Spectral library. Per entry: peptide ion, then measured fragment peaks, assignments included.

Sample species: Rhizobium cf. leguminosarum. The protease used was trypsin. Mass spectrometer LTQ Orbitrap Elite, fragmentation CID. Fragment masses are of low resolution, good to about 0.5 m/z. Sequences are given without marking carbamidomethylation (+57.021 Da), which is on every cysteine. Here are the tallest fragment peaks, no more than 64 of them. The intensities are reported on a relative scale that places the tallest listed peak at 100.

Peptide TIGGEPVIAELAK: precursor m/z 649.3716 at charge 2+
186.9 9.9% "a(2)"
214.9 10.1% "b(2)"
262.9 5.8%
280.0 2.9%
297.9 3.5%
318.0 3.0%
326.9 3.2%
387.0 3.9%
393.1 4.1%
411.1 4.3%
421.1 2.5%
422.0 2.8%
430.1 4.2% "a(5)"
440.0 13.0% "b(5)-H2O"
458.0 17.3% "b(5)"
474.0 5.1%
496.2 3.1%
506.1 2.9%
510.2 3.6%
524.2 5.4%
531.2 5.3% "y(5)"
542.1 11.6% "y(11)++"
548.4 3.3%
575.2 9.2%
583.6 2.6%
584.2 3.3%
593.1 45.1%
598.5 4.8%
605.3 3.2%
614.1 3.9%
615.2 6.3%
618.1 6.7%
622.3 2.6%
622.9 59.4%
630.6 6.2%
631.1 6.1%
631.6 5.1%
632.1 4.5%
639.8 5.4%
640.2 14.1% "p-H2O++"
640.6 17.4%
641.2 3.7%
655.1 3.2%
676.2 21.6%
678.2 3.3%
679.2 3.0%
706.3 3.1%
770.9 2.5%
775.2 28.6%
807.3 2.6%
827.1 2.8%
840.4 68.5% "y(8)"
841.4 22.3% "y(8) isotope"
866.8 3.7%
888.3 10.4%
949.4 3.3% "b(10)-H2O"
957.4 3.1%
969.3 3.6%
969.5 3.4% "y(9)"
975.4 21.9%
1026.4 5.5% "y(10)"
1083.4 100.0% "y(11)"
1084.4 39.3% "y(11) isotope"
1088.4 12.0%
Confidence: probable, 95%

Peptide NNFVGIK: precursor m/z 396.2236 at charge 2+
128.8 3.1%
129.9 2.9%
146.9 11.2% "y(1)"
183.8 5.2%
184.8 3.1%
194.8 3.1%
211.8 13.0% "b(2)-NH3"
228.8 29.3% "b(2)"
229.8 2.6%
232.9 2.6%
244.8 2.6%
286.4 9.2%
286.9 3.3%
290.9 2.7%
299.0 2.8%
317.0 19.8% "y(3)"
317.9 5.3%
336.1 5.9%
339.0 9.8% "y(6)++"
357.9 3.4% "b(3)-H2O"
358.9 4.7% "b(3)-NH3"
359.9 5.7%
360.4 3.1%
368.0 2.8%
370.4 5.1%
371.1 3.4%
375.2 3.3%
376.0 17.5% "b(3)"
378.0 3.0%
378.5 10.3%
379.0 100.0%
379.5 40.3%
386.5 7.5%
387.0 29.8%
387.5 86.1% "p-H2O++"
416.2 18.2% "y(4)"
417.1 5.2% "y(4) isotope"
442.0 3.9%
443.1 2.6%
458.1 2.7% "b(4)-NH3"
463.6 3.0%
470.1 4.7%
475.1 6.2% "b(4)"
489.2 4.0%
508.0 4.8%
508.9 2.9%
527.2 2.6%
531.2 6.1%
535.7 3.8%
536.1 4.2%
536.5 3.0%
563.2 63.3% "y(5)"
564.2 13.3% "y(5) isotope"
611.2 7.9%
628.2 8.6% "b(6)-NH3"
629.2 5.2%
645.2 6.3% "b(6)"
646.2 3.0% "b(6) isotope"
670.2 3.7%
671.2 3.6%
677.3 7.9% "y(6)"
678.3 4.7%
687.2 11.1%
688.2 5.9%
Confidence: confident, 98%